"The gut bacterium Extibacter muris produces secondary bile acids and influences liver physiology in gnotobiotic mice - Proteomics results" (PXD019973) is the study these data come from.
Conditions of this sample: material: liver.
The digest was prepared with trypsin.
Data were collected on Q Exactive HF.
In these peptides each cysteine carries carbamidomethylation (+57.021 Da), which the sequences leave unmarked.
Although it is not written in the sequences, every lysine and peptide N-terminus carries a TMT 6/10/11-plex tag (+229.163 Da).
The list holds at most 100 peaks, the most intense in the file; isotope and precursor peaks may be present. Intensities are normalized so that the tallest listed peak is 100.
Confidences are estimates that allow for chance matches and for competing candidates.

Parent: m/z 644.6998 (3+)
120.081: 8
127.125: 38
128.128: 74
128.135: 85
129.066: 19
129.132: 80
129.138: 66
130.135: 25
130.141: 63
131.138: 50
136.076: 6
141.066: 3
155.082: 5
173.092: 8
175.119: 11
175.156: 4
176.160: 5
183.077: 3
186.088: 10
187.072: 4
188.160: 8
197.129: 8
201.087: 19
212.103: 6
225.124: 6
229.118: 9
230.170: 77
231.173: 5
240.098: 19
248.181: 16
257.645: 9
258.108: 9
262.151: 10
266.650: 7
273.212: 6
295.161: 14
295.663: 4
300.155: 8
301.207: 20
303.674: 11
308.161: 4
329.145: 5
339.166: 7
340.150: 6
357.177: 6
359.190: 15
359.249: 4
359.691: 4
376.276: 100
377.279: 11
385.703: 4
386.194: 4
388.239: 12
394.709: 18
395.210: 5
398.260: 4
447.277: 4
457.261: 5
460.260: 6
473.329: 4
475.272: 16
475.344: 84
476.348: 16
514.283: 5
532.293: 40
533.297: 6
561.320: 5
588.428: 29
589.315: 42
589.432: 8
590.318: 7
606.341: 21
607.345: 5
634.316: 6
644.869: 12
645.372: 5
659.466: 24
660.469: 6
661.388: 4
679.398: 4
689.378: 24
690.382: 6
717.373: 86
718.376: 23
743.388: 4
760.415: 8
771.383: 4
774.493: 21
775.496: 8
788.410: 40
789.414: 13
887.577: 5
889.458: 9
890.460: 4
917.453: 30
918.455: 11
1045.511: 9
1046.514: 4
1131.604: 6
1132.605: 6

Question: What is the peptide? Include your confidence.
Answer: ASSGGQAEQLDALVK (confidence 0.99)

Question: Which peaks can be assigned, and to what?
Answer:
- y1, 376.276
- y2, 475.344
- y3, 588.428
- y4, 659.466
- y5, 774.493
- y6, 887.577
- b1, 301.207
- b2, 388.239
- b3, 475.272
- b4, 532.293
- b5, 589.315
- b6, 717.373
- b7, 788.410
- b8, 917.453
- b9, 1045.511
- y1-17, 359.249
- b3-18, 457.261
- b4-18, 514.283
- b7-17, 771.383
- a1, 273.212
- a3, 447.277
- a5, 561.320
- a6, 689.378
- a7, 760.415
- a8, 889.458
- int AE-28, 173.092
- int AE-18, 183.077
- int GQ, 186.088
- int DA, 187.072
- int AE, 201.087
- int LD, 229.118
- int EQ-18, 240.098
- int EQ, 258.108
- int LDA, 300.155
- int QAE, 329.145
- int QLD, 357.177
- whole tag, 230.170
- reporter ion, 127.125
- reporter ion, 128.128
- reporter ion, 128.135
- reporter ion, 129.132
- reporter ion, 129.138
- reporter ion, 130.135
- reporter ion, 130.141
- reporter ion, 131.138
- whole tag iso1, 231.173
- y1 iso1, 377.279
- y2 iso1, 476.348
- b4 iso1, 533.297
- y3 iso1, 589.432
- b5 iso1, 590.318
- y4 iso1, 660.469
- a6 iso1, 690.382
- b6 iso1, 718.376
- y5 iso1, 775.496
- b7 iso1, 789.414
- a8 iso1, 890.460
- b8 iso1, 918.455
- b9 iso1, 1046.514

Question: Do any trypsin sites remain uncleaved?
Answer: No.